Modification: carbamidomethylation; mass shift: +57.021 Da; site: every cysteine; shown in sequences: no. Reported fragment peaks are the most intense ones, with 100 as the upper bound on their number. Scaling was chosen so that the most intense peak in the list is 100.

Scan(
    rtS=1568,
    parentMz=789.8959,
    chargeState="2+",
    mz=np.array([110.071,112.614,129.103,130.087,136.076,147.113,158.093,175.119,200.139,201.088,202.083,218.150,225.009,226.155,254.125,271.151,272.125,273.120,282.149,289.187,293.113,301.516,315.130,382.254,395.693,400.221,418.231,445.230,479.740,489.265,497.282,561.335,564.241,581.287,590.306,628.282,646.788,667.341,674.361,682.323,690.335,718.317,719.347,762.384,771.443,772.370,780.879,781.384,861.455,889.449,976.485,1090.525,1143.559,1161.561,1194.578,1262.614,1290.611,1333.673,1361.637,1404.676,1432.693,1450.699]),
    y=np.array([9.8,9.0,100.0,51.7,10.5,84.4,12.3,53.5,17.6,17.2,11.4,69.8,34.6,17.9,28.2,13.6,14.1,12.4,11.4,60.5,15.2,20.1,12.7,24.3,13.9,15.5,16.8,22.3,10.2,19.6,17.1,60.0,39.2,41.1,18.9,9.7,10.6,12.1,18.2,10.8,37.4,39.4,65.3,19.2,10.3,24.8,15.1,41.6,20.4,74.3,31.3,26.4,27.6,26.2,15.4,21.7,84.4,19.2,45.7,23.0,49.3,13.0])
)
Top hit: NRYGVEAVSNAEAAK (confidence 99%)
Mods: none; Theoretical neutral mass: 1577.7798 Da; Intensity explained: 71%; Bond coverage: 11 of 14; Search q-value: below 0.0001; Order not shown by the fragments: N1-R2, Y3-V5
Identified fragments:
ion	m/z
y1-H2O	129.103
y1-NH3	130.087
imm. Y	136.076
y1	147.113
y2-H2O	200.139
internal-EA	201.088
internal-SN	202.083
y2	218.150
b2-NH3	254.125
b2	271.151
internal-AEA	272.125
internal-SNA	273.120
y3	289.187
internal-NAE	315.130
b7++	395.693
y4-H2O	400.221
y4	418.231
b8++	445.230
b9-H2O++	479.740
y5	489.265
b11++	581.287
b5	590.306
y7	690.335
b6	719.347
b7-H2O	772.370
parent-NH3++	781.384
a8	861.455
b8	889.449
b9	976.485
b10	1090.525
b11-H2O	1143.559
b11	1161.561
a12	1262.614
b12	1290.611
b13	1361.637
a14	1404.676
b14	1432.693

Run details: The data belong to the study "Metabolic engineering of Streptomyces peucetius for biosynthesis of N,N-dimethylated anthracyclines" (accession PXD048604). Sample species: Streptomyces peucetius subsp. caesius. Proteins were cut into peptides with trypsin. MS2 spectra: HCD, acquired on Q Exactive HF.